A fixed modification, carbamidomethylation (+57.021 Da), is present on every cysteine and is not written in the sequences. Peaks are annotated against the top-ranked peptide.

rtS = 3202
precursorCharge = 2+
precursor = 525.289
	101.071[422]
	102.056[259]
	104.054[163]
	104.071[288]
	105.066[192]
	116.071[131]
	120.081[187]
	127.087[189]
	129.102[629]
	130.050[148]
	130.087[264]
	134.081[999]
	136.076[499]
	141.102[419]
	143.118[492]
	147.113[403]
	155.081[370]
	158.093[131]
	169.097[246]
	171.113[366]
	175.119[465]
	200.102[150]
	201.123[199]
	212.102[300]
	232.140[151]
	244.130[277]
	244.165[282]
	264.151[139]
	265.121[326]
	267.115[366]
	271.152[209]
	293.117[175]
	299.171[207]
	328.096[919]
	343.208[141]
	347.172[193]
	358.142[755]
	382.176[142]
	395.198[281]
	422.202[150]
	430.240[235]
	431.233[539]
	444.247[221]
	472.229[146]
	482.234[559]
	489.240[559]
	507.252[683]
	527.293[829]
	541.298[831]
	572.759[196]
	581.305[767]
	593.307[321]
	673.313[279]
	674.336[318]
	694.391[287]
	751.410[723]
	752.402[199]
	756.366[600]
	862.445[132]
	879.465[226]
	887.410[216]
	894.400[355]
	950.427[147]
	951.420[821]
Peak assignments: y1 (175.119), y2 (232.140), y3 (395.198), y4 (482.234), y5 (581.305), y6 (694.391), y7 (751.410), y8 (879.465), b2 (171.113), b3 (299.171), y1-NH3 (158.093), y8-NH3 (862.445), y8-H2O^2+ (431.233), a2 (143.118), imm Q (101.071), imm Y (136.076)
Plausible peptides:
1. VAQGIVSYGR - 0.99
Elemental formula: C46H76N14O14
Calculated mass: 1048.5665 Da
Share of listed intensity explained: 27%
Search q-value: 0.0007
Residues whose order the peaks leave open: V1-A2

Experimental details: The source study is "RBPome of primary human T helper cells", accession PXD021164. Species of origin: Homo sapiens. Conditions of this sample: material: CD4+ T helper cells (TH0 culture); treatment: UV crosslinking; extract: oligo-dT RNA interactome capture eluate, RNase treated. The peptides come from proteins digested with trypsin. Instrument used: Q Exactive HF. Fragmentation used: HCD.